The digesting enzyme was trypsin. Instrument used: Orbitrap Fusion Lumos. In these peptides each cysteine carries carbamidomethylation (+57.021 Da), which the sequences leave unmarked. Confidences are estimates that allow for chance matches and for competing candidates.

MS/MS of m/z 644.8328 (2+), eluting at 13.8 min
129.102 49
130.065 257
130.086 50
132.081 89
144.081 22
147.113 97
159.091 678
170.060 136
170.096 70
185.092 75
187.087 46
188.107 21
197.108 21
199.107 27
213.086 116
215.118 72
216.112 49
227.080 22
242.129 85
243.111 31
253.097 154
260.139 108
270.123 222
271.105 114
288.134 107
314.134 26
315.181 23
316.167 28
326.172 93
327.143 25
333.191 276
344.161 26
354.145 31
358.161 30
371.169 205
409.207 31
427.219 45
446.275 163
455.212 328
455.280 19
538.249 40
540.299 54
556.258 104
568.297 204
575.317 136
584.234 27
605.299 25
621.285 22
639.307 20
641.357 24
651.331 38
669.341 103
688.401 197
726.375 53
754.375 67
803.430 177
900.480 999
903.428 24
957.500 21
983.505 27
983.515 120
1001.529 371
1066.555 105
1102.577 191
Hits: {"WTTPDIEIWK": "99%"}
PTMs: none
Formula: C62H89N13O17
Monoisotopic mass: 1287.6499 Da
Error: +0.9 ppm
Share of listed intensity explained: 72%
Bond coverage: 9 of 9
Assignments: y1-H2O = 129.102; y1-NH3 = 130.086; y1 = 147.113; immonium W = 159.091; int PD-CO = 185.092; int TP = 199.107; int PD = 213.086; a2 = 260.139; b2-H2O = 270.123; b2 = 288.134; int TPD = 314.134; y2-H2O = 315.181; y2-NH3 = 316.167; int PDI = 326.172; y2 = 333.191; int DIE = 358.161; b3-H2O = 371.169; int TPDI = 427.219; y3 = 446.275; int PDIE = 455.212; int PDIEI = 568.297; y4 = 575.317; y5 = 688.401; int PDIEIW = 754.375; y6 = 803.430; y7 = 900.480; y8-H2O = 983.515; y8 = 1001.529; y9 = 1102.577